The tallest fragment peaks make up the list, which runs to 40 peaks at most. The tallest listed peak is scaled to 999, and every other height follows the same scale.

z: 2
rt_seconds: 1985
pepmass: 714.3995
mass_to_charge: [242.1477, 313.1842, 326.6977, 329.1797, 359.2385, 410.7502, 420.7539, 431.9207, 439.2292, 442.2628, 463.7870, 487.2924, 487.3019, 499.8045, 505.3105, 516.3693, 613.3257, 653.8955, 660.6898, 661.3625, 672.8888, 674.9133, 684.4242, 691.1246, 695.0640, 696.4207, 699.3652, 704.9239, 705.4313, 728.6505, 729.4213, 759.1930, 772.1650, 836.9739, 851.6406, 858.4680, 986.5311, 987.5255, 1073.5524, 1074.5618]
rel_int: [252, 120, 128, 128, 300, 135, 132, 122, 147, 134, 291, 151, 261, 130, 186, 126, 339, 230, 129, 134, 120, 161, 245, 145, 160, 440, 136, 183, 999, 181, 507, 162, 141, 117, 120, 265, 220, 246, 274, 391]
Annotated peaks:
* 242.1477 = b3
* 329.1797 = int LSQ
* 359.2385 = y3
* 442.2628 = b5
* 487.3019 = y4
* 613.3257 = b11^2
* 661.3625 = b12-17^2
* 699.3652 = b7
* 729.4213 = y6
* 858.4680 = y7
* 986.5311 = y8
* 1073.5524 = y9
ID: AGILSQEELQRLA, 99%
Modifications: none | Chemical formula: C61H106N18O21 | Monoisotopic mass: 1426.7780 Da | Error: +4.5 ppm | Bond coverage: 8 of 12 | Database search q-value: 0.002 | Protein: Plectin (Plec, Q9QXS1) | Location: 2805-2817 | Organism: Mus musculus

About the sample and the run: Sample source (organism): Mus musculus. Sample details: material: muscle; extract: endogenous peptide extract. These are peptides measured without any protease digest. Recorded on timsTOF HT.